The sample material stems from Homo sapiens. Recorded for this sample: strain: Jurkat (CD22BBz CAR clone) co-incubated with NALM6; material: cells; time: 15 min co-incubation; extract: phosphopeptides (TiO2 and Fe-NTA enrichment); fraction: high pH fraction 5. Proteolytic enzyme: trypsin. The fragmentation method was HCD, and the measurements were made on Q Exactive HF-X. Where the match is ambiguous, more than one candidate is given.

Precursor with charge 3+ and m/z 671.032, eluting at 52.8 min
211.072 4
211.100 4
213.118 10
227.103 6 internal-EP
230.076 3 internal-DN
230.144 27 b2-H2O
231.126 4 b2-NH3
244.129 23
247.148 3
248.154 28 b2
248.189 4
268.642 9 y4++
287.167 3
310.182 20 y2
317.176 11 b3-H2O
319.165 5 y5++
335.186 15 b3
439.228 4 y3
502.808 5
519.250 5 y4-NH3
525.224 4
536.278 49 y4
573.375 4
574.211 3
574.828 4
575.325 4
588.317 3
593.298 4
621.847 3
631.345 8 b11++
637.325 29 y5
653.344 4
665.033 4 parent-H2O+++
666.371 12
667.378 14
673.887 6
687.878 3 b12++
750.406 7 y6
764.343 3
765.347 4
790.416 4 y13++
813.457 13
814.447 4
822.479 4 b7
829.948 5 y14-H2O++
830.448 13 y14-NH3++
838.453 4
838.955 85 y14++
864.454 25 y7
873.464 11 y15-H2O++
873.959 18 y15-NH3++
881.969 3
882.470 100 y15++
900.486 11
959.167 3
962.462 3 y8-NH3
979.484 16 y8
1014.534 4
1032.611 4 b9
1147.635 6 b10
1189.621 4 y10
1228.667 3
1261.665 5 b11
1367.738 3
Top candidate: DK(+4)SPVR(+6)EPIDNLTPEER(+6)
Assignment confidence: 0.99
Modified residues: a SILAC label on K2, a heavy SILAC label on R6 and a heavy SILAC label on R17; Calculated monoisotopic mass: 2010.0722 Da; Intensity explained: 75%; Protein match: RNA-binding protein 39 (RBM39, Q14498); Organism: Homo sapiens